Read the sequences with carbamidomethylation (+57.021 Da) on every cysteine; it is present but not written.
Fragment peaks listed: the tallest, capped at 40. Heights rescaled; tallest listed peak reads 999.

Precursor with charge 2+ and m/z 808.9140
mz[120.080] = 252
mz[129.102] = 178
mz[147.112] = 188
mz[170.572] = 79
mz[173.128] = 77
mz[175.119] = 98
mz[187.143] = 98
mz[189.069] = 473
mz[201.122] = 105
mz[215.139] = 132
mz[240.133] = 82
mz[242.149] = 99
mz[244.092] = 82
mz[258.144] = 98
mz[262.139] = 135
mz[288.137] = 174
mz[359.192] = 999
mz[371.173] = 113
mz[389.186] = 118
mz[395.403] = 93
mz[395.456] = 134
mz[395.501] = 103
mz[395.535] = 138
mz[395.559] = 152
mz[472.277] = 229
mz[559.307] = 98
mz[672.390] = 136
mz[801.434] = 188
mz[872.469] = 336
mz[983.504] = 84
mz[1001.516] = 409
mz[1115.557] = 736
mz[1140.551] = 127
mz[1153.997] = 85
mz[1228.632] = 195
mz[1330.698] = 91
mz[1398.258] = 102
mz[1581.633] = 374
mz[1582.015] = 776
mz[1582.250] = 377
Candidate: MGVTLNEAELSLPDK (0.99)
Modified residues: none
Theoretical neutral mass: 1615.8127 Da
Explained intensity: 64%
Source protein: Tr-type G domain-containing protein (A0A5K4F8X9)
Peak annotations:
mz[120.080] = 252 ?
mz[129.102] = 178 y1-H2O+
mz[147.112] = 188 y1+
mz[170.572] = 79 ?
mz[173.128] = 77 internal VT-CO
mz[175.119] = 98 ?
mz[187.143] = 98 internal TL-CO
mz[189.069] = 473 b2+
mz[201.122] = 105 internal VT
mz[215.139] = 132 internal TL
mz[240.133] = 82 internal GVT-H2O
mz[242.149] = 99 ?
mz[244.092] = 82 internal NE
mz[258.144] = 98 internal GVT
mz[262.139] = 135 y2+
mz[288.137] = 174 b3+
mz[359.192] = 999 y3+
mz[371.173] = 113 b4-H2O+
mz[389.186] = 118 b4+
mz[395.403] = 93 ?
mz[395.456] = 134 ?
mz[395.501] = 103 ?
mz[395.535] = 138 ?
mz[395.559] = 152 ?
mz[472.277] = 229 y4+
mz[559.307] = 98 y5+
mz[672.390] = 136 y6+
mz[801.434] = 188 y7+
mz[872.469] = 336 y8+
mz[983.504] = 84 y9-H2O+
mz[1001.516] = 409 y9+
mz[1115.557] = 736 y10+
mz[1140.551] = 127 ?
mz[1153.997] = 85 ?
mz[1228.632] = 195 y11+
mz[1330.698] = 91 ?
mz[1398.258] = 102 ?
mz[1581.633] = 374 ?
mz[1582.015] = 776 ?
mz[1582.250] = 377 ?

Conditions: Taxon: Schistosoma mansoni. Sample details: material: esophageal fragment of adult worm; time: adult, 45 days after mouse infection. Cleaved with trypsin. Mass spectrometer: Q Exactive HF.